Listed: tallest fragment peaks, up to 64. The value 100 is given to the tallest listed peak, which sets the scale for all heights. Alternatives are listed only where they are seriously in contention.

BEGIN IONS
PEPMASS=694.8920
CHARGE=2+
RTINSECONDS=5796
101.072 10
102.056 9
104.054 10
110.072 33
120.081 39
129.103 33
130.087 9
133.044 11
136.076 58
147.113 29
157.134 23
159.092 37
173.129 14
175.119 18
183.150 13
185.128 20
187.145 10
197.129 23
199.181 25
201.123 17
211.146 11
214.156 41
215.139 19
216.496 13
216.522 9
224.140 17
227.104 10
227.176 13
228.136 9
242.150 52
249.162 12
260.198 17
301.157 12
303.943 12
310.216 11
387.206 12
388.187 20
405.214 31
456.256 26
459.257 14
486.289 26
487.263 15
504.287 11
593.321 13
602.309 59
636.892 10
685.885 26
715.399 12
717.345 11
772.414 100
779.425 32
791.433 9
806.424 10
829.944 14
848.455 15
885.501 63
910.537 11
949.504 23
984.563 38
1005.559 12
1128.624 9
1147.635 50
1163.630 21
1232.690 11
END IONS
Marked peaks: y1 at 175.119, y5 at 602.309, y6 at 715.399, y7 at 772.414, y8 at 885.501, y9 at 984.563, y10 at 1147.635, b2 at 242.150, b3 at 405.214, b4 at 504.287, b2-H2O at 224.140, b3-H2O at 387.206, b3-NH3 at 388.187, b4-NH3 at 487.263, a1 at 101.072, a2 at 214.156, prec-H2O++ at 685.885, int. LP-CO at 183.150, int. LP at 211.146, immonium M at 104.054, immonium Y at 136.076
Best hit: QLYVLGLPAMQR
Certainty: secure
PTMs: none
Molecular formula: C63H105N17O16S
Matched intensity: 47%
Cleavages seen: 7 of 11
Observed mass: 1387.769 Da

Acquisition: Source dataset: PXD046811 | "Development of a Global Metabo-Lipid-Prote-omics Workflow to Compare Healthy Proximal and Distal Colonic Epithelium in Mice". The sample derives from Mus musculus. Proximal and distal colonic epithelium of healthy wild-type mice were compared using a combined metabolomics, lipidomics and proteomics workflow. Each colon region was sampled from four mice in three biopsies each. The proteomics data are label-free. Sample details: genotype: wild type; health: healthy. Proteins were subjected to digestion with trypsin. Data were collected with HCD fragmentation on Q Exactive HF-X.